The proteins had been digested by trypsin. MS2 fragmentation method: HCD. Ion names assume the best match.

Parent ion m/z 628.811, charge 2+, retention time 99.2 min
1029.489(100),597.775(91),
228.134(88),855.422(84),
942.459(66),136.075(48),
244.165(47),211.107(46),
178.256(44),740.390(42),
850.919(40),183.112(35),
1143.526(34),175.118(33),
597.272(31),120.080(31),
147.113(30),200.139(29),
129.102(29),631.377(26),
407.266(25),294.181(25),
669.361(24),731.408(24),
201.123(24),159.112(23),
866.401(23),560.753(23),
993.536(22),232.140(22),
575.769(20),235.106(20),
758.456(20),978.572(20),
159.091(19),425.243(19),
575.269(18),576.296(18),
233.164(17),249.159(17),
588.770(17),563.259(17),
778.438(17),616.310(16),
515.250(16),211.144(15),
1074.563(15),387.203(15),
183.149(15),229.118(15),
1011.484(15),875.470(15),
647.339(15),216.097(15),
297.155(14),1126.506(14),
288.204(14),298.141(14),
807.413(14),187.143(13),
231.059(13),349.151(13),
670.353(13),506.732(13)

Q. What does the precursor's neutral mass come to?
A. With 1.00728 as the proton mass, (m/z − 1.00728) × 2 = 1255.607 Da.

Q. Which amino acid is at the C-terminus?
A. Lysine, written K.

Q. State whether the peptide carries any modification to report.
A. Yes. Modification entry: deamidation on N5.

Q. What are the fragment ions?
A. 147.113 y1+ +K, 294.181 y2+ +F, 407.266 y3+ +I, 669.361 y5+ +FD, 740.390 y6+ +A, 855.422 y7+ +N(+0.98), 942.459 y8+ +S, 1029.489 y9+ +S, 515.250 y9++, 1143.526 y10+ +N, 228.134 b2+ +LN, 129.102 y1-H2O+, 1011.484 y9-H2O+, 506.732 y9-NH3++, 1126.506 y10-NH3+, 563.259 y10-H2O++, 211.107 b2-NH3+, 297.155 b3-H2O+, 298.141 b3-NH3+, 200.139 a2+, 201.123 int. DI-CO, 229.118 int. DI, 120.080 imm F

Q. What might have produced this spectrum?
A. LNSSN(+0.98)AFDIFK 0.99

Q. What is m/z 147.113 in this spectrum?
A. m/z 147.113 = y1+; the last residue (K), charge 1+.

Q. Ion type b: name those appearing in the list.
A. b2.